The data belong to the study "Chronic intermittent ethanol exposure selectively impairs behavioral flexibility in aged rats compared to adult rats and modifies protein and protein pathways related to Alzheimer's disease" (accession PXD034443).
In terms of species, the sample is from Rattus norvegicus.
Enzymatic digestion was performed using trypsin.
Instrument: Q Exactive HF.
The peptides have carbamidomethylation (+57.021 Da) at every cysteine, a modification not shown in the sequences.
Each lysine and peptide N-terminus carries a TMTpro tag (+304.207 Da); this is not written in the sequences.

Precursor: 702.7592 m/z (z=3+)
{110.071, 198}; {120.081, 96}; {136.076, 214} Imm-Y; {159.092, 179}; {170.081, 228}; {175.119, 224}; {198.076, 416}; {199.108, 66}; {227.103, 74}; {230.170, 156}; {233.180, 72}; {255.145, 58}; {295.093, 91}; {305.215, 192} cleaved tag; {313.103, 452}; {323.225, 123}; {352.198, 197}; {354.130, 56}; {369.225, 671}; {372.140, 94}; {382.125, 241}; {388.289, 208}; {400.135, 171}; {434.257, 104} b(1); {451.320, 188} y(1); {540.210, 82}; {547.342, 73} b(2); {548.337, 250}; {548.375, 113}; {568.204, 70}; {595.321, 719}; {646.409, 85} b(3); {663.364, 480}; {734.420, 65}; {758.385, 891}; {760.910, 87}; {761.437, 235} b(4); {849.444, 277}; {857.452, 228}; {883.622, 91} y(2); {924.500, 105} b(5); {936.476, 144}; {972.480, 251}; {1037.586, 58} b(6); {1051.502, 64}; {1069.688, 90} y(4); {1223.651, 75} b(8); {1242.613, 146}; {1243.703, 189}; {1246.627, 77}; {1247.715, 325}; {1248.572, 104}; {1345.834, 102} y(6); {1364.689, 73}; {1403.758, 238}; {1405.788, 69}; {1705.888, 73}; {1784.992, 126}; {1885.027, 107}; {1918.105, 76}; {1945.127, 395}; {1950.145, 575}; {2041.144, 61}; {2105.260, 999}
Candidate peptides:
1) EIVDYIADKK | 0.90
Modified residues: only the fixed ones
Formula: C78[13C]21H163N15[15N]6O27
Calculated mass: 2105.2554 Da
Intensity explained: 12%
Bond coverage: 8 of 9
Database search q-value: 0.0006
Stretches of unproven order: A7-D8